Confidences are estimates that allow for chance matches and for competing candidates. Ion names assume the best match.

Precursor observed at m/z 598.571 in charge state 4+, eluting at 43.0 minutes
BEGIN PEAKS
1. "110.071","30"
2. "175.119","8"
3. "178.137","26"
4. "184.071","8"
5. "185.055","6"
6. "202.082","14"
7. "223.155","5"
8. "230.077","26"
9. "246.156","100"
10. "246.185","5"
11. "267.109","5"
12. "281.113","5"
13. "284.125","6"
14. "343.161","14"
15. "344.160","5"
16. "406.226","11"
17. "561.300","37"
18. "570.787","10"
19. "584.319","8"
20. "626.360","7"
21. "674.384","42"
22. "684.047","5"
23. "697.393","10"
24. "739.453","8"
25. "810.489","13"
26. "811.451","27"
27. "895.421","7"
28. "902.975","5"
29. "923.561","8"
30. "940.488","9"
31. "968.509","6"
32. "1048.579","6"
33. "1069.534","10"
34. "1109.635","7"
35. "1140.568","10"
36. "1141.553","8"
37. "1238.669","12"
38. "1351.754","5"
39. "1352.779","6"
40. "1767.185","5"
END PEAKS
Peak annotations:
mz,ion
110.071,imm. H
175.119,y(1)
202.082,a(2)
230.077,b(2)
246.156,y(2)
267.109,int EH
343.161,b(3)
344.160,y(3)-NH3
406.226,y(7)++
561.300,y(5)
570.787,y(10)++
626.360,b(11)++
674.384,y(6)
811.451,y(7)
940.488,y(8)
968.509,b(8)
1069.534,y(9)
1140.568,y(10)
Rank 1: NDLLQRLDALVAEEHLTVDAR - 99%
Formula: C102H171N31O35 | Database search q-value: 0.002 | Source protein: ADP-sugar pyrophosphatase (NUDT5, Q9UKK9) | Location: 176-196 | Species: Homo sapiens | Order not shown by the fragments: N1-D2, L4-D8, A9-V11, T17-D19

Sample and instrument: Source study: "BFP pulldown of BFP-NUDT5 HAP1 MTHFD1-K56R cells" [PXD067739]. organism=Homo sapiens. Experimental condition: strain: HAP1; material: cells; genotype: MTHFD1 K56R; extract: BFP pulldown. Proteins were cut into peptides with trypsin. Fragmentation by HCD; spectra measured on Orbitrap Fusion Lumos.